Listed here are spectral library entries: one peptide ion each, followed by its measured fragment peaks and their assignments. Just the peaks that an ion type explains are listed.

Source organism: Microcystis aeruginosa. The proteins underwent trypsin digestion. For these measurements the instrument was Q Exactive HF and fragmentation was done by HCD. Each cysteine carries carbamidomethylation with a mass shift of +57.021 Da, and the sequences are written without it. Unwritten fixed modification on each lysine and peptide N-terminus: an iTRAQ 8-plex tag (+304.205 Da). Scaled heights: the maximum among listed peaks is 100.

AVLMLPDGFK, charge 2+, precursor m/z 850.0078
{270.108, 4} <internal PDG>
{305.210, 24} <tag ion>
{348.253, 10} <a1>
{376.247, 100} <b1>
{447.322, 12} <a2>
{451.316, 45} <y1>
{475.316, 57} <b2>
{560.407, 7} <a3>
{588.400, 54} <b3>
{598.385, 4} <y2>
{655.406, 23} <y3>
{719.441, 45} <b4>
{832.527, 18} <b5>
{867.485, 29} <y5>
{980.562, 6} <y6>
Confidence: 99%

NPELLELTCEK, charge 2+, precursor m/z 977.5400
{305.209, 13} <tag ion>
{340.187, 8} <internal PEL>
{391.257, 10} <a1>
{419.251, 100} <b1>
{451.315, 27} <y1>
{453.271, 3} <internal PELL>
{580.357, 6} <y2>
{617.355, 2} <a3>
{645.346, 12} <b3>
{730.437, 2} <a4>
{740.388, 7} <y3>
{758.429, 11} <b4>
{841.437, 7} <y4>
{871.517, 6} <b5>
{954.527, 5} <y5>
{1000.560, 8} <b6>
{1083.572, 4} <y6>
{1113.638, 3} <b7>
{1196.643, 4} <y7>
{1309.722, 2} <y8>
{1535.822, 6} <y10>
Confidence: 99%

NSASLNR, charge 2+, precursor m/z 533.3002
{112.087, 16} <imm(R-NH3)>
{157.108, 5} <y1-H2O>
{158.092, 20} <y1-NH3>
{175.119, 100} <y1>
{272.135, 23} <y2-NH3>
{289.160, 7} <y2>
{305.209, 7} <tag ion>
{402.244, 6} <y3>
{419.253, 30} <b1>
{489.275, 6} <y4>
{506.286, 7} <b2>
{524.788, 14} <prec-NH3++>
{560.314, 8} <y5>
{577.322, 6} <b3>
{646.340, 7} <b4-H2O>
{647.345, 14} <y6>
{664.355, 8} <b4>
Confidence: 99%

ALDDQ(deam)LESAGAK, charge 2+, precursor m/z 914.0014
{305.209, 49} <tag ion>
{348.251, 11} <a1>
{376.247, 100} <b1>
{451.315, 87} <y1>
{489.332, 22} <b2>
{505.322, 9} <y2-NH3>
{522.351, 10} <y2>
{579.374, 29} <y3>
{604.357, 35} <b3>
{650.410, 11} <y4>
{719.374, 34} <b4>
{737.439, 20} <y5>
{848.425, 31} <b5>
{904.995, 10} <prec-H2O++>
{961.502, 17} <b6>
{1090.556, 20} <b7>
{1376.682, 9} <b11>
Confidence: 99%

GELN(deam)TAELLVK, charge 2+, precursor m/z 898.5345
{305.210, 34} <tag ion>
{362.231, 43} <b1>
{451.315, 100} <y1>
{463.279, 14} <a2>
{491.273, 72} <b2>
{550.383, 23} <y2>
{576.365, 13} <a3>
{604.359, 38} <b3>
{663.464, 9} <y3>
{719.384, 86} <b4>
{820.427, 12} <b5>
{890.014, 7} <prec-NH3++>
{891.469, 10} <b6>
{1020.512, 30} <b7>
{1077.687, 13} <y7>
{1133.597, 26} <b8>
{1192.719, 5} <y8>
{1246.681, 18} <b9>
{1345.741, 9} <b10>
Confidence: 99%